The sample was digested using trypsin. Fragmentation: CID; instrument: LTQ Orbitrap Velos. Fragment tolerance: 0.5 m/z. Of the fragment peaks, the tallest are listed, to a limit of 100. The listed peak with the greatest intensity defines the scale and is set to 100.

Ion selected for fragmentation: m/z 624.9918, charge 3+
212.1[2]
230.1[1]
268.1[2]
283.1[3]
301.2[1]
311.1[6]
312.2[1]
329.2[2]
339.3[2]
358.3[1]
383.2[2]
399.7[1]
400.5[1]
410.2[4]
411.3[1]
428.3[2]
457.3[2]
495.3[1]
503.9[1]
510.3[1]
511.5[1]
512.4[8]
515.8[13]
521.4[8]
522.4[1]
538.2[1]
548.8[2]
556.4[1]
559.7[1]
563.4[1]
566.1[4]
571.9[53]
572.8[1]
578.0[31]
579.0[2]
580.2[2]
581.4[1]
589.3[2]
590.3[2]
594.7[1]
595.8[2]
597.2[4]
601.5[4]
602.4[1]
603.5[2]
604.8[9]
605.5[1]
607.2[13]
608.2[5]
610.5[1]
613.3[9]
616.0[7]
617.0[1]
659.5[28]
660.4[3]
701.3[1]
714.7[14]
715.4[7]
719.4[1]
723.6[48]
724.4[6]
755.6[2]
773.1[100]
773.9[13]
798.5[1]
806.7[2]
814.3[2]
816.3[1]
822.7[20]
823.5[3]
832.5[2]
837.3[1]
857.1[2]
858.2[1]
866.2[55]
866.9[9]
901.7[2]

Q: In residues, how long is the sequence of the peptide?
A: Its length is 17 residues.

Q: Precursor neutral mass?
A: Computed: 1871.954 Da. Method: (m/z − 1.00728) × 3.

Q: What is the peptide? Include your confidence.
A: AASVVQYLQDHFGVNPK (confident)

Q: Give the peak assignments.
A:
y9++	521.4
y10++	578.0
y11++	659.5
y12++	723.6
y13++	773.1
y13+++	515.8
y14++	822.7
y15++	866.2
y16+++	601.5
b5	428.3
b11++	607.2
y9-H2O++	512.4
y15-H2O++	857.1
b5-H2O	410.2
y12-H2O++ or y12-NH3++	714.7
b5-H2O 13C	411.3

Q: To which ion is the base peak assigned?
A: mz=773.1; ion=y13++; description=the last 13 residues (VQYLQDHFGVNPK), charge 2+